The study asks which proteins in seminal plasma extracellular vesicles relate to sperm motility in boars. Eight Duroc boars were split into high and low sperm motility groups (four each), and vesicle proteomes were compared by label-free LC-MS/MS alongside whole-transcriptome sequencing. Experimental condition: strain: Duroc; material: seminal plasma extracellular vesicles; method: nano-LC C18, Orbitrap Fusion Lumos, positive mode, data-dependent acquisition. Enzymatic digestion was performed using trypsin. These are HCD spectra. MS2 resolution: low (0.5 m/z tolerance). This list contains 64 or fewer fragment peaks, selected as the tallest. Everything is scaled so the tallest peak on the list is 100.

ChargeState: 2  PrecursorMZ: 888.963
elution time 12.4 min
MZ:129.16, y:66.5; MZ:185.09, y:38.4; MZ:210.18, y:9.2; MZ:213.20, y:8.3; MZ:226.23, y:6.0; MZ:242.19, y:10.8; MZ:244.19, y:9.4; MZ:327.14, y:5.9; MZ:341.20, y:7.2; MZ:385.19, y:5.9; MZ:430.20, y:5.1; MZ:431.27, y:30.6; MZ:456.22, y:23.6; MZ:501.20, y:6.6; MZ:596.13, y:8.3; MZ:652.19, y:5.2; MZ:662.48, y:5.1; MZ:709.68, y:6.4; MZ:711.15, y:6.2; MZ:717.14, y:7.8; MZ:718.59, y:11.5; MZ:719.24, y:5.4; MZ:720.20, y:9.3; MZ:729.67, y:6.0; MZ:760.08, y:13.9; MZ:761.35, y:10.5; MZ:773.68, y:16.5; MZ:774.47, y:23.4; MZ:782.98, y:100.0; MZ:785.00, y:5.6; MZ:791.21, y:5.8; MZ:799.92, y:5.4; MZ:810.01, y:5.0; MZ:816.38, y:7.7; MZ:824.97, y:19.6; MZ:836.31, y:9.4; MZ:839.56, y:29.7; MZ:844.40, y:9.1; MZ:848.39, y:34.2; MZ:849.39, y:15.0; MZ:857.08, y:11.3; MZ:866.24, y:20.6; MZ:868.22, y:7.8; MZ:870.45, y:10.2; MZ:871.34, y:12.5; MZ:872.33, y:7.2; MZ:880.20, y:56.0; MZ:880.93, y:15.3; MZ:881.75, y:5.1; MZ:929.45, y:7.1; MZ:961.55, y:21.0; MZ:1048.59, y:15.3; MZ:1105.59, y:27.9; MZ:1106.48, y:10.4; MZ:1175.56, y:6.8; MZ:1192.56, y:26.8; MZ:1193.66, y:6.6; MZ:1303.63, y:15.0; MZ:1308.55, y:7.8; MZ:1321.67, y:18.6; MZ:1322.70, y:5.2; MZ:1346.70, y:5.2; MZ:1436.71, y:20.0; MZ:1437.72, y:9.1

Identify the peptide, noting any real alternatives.
VIKDT[Formyl]SGSISNTDRQK
Match probability: 85%

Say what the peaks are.
mz,ion
782.98,y14(2+)
129.16,y1-18
880.20,precursor-18(2+)
185.09,a2
848.39,y7
431.27,y3
839.56,y15(2+)
1105.59,y10
1192.56,y11
456.22,b4
961.55,y8
1436.71,y13
1321.67,y12
1048.59,y9
880.93,precursor-17(2+)
1303.63,y12-18
849.39,y7 iso1
761.35,y6
1106.48,y10 iso1
1437.72,y13 iso1
213.20,b2
816.38,b8
341.20,b3
929.45,b9
1175.56,y11-17
1193.66,y11 iso1
1346.70,b13
1322.70,y12 iso1

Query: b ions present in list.
b2, b3, b4, b8, b9 and b13.

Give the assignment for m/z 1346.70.
The m/z 1346.70 peak is b13, meaning the first 13 residues (VIKDTSGSISNTD), charge 1+.

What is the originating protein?
Major seminal plasma glycoprotein PSP-II (P35496), residues 33 to 48; the same sequence is also encoded elsewhere (other genes: 3).